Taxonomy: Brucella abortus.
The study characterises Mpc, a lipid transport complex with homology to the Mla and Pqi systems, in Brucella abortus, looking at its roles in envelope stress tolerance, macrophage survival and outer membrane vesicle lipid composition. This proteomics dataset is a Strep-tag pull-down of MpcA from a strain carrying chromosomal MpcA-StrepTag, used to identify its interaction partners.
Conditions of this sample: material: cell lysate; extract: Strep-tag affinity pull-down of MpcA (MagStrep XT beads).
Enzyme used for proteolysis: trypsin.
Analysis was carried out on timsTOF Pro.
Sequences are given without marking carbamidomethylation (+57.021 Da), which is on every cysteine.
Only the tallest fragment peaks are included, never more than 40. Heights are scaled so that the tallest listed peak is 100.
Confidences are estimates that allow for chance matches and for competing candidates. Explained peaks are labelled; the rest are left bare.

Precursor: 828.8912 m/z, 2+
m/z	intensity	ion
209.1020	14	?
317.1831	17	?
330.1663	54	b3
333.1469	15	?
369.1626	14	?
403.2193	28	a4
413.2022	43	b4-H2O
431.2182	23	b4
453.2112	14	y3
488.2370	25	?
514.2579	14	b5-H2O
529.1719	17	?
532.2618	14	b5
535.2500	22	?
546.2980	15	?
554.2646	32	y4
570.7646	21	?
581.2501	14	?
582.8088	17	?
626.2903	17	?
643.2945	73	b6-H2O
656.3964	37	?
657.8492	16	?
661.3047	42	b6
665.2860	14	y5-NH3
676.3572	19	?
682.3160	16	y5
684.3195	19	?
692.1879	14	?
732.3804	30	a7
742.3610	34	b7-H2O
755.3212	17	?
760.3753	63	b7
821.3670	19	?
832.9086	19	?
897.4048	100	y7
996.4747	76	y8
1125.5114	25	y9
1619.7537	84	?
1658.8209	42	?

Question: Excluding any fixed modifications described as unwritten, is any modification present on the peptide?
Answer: No modifications to list.

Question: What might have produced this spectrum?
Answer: TDLTTEVSQQTYDR
Confidence: high, 99%

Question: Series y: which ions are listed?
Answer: y3, y4, y5, y7, y8 and y9.

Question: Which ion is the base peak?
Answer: m/z 897.4048 represents y7, namely the last 7 residues (SQQTYDR), charge 1+.

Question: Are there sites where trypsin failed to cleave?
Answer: None.